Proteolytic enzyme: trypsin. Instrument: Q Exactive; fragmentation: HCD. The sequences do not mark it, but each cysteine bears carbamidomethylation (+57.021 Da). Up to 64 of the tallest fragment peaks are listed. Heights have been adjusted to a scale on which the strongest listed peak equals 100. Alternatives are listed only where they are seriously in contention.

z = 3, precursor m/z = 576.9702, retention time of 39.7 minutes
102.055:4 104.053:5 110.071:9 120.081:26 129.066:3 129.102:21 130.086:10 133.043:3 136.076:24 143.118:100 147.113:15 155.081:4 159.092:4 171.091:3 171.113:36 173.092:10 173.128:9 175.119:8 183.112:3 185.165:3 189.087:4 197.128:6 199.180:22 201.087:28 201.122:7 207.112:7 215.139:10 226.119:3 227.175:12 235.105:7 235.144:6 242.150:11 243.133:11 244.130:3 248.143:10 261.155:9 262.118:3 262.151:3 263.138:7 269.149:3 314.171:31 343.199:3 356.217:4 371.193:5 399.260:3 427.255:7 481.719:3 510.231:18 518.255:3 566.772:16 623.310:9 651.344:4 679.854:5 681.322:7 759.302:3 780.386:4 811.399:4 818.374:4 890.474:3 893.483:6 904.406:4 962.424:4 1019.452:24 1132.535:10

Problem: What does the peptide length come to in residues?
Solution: Residue count: 16.

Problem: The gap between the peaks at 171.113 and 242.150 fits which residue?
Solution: With a residue mass of 71.037, alanine (A) matches the gap of 71.037.

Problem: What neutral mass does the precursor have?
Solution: 1727.889 Da, which is the difference m/z − 1.00728 multiplied by 3.

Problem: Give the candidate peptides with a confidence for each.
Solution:
  GIAELLIGGSHYQENK: 99%

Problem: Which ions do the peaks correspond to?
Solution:
102.055: imm. E
110.071: imm. H
129.102: y1-H2O
130.086: y1-NH3
136.076: imm. Y
143.118: a2
147.113: y1
171.113: b2
173.092: int(AE-CO)
199.180: int(LL-CO)
201.087: int(AE)
215.139: int(EL-CO)
227.175: int(LL)
242.150: b3
243.133: int(EL)
244.130: y2-NH3
261.155: y2
314.171: int(IAE)
343.199: a4
356.217: int(ELL)
371.193: b4
427.255: int(IAEL)
481.719: y8^2
510.231: y9^2
518.255: y4
566.772: y10^2
623.310: y11^2
679.854: y12^2
681.322: y5
818.374: y6
962.424: y8
1019.452: y9
1132.535: y10

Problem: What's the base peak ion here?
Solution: mz=143.118; ion=a2; description=the first 2 residues (GI), charge 1+, minus CO

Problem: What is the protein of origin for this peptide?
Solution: Collagen alpha-1(VI) chain (col6a1, A0ABM3EGZ3), residues 133 to 148 (not unique: other genes encoding it, 2).

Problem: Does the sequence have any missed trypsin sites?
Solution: No.